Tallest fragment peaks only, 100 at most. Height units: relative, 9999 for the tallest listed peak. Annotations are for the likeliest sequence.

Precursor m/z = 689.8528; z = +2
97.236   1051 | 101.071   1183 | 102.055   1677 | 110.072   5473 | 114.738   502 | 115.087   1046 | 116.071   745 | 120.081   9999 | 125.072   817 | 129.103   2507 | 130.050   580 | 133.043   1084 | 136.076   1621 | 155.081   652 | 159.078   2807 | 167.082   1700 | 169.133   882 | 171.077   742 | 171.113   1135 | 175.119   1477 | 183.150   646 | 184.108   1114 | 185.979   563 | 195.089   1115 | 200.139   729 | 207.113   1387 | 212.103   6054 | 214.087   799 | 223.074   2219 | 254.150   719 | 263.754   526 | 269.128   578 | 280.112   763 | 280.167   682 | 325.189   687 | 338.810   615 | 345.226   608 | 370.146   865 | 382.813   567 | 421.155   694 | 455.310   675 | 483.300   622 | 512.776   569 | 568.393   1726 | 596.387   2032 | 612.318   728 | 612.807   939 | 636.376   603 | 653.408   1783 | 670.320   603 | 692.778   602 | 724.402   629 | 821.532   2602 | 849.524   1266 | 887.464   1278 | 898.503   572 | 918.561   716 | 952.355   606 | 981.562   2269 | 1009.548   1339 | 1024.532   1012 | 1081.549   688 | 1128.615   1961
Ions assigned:
mz,ion
223.074,y2
370.146,y3
483.300,b5
596.387,b6
653.408,b7
849.524,b9
1009.548,b10
636.376,b7-17
455.310,a5
568.393,a6
821.532,a9
981.562,a10
254.150,GPV internal
120.081,imm. F
133.043,imm. C(cam)
Suggested sequence: RGGVLLGPVC[Carbamidomethyl]FM[Oxidation]G
Chance of being right: 0.99
Mods: carbamidomethylation on C10 and oxidation on M12 | Theoretical neutral mass: 1377.6897 Da | Mass error: +1.0 ppm | Cleavages seen: 6 of 12 | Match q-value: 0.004 | Order not fixed by the main ion series: R1-L5, P8-V9, M12-G13

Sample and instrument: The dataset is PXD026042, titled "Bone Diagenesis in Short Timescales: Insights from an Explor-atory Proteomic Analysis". The sample was taken from Rattus rattus. Bone decalcified in 10% formic acid; the insoluble pellet was extracted with guanidine hydrochloride, buffer-exchanged, reduced, alkylated, trypsin-digested and C18-desalted; nanoLC-MS/MS on a Q Exactive Plus with a top-10 DDA method. Experimental condition: material: limb bone; extract: acid-insoluble guanidine hydrochloride extract. The digest was prepared with trypsin.